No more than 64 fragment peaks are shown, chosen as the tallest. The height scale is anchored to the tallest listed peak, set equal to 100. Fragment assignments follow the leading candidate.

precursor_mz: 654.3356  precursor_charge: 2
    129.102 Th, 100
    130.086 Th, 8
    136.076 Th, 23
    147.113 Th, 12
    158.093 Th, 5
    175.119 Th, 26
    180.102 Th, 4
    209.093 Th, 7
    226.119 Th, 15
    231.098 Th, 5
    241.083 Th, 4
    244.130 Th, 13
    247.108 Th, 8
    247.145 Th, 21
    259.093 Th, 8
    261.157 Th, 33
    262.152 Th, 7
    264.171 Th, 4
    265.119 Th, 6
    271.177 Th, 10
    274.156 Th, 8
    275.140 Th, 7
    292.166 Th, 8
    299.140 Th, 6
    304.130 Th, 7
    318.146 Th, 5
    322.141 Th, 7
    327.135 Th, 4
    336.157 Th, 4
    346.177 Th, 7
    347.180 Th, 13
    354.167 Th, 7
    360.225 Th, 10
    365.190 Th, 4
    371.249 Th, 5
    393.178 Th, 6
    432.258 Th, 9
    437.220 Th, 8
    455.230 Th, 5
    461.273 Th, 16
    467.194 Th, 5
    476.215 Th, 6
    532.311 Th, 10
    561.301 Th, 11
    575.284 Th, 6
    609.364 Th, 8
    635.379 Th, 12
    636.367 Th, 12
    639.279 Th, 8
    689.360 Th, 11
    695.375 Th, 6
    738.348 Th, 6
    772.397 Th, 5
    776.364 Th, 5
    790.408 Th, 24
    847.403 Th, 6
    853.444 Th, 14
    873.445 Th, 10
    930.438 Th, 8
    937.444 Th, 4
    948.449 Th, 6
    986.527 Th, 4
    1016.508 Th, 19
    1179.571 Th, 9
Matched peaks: 147.113 [y1 +K], 261.157 [y2 +N], 360.225 [y3 +V], 461.273 [y4 +T], 532.311 [y5 +A], 695.375 [y6 +Y], 853.444 [y8 +GT], 1016.508 [y9 +Y], 1179.571 [y10 +Y], 292.166 [b2 +KY], 455.230 [b3 +Y], 776.364 [b6 +GTY], 847.403 [b7 +A], 948.449 [b8 +T], 129.102 [y1-18], 130.086 [y1-17], 244.130 [y2-17], 274.156 [b2-18], 275.140 [b2-17], 437.220 [b3-18], 930.438 [b8-18], 264.171 [a2], 304.130 [internal-YGT-18], 318.146 [internal-TYA-18], 322.141 [internal-YGT], 336.157 [internal-TYA], 393.178 [internal-GTYA], 136.076 [immonium Y]
Candidate: KYYGTYATVNK
Est. probability: 0.99
Modified residues: none; Monoisotopic mass: 1306.6558 Da; Share of listed intensity explained: 54%

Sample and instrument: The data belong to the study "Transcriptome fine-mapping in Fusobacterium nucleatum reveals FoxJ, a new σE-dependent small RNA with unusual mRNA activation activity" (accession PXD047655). The sample was obtained from Fusobacterium nucleatum subsp. nucleatum ATCC 23726. Conditions of this sample: strain: ATCC 23726; material: cells; genome: NZ_CP028109.1. The proteins underwent trypsin digestion. Which instrument and fragmentation? Orbitrap Fusion and HCD.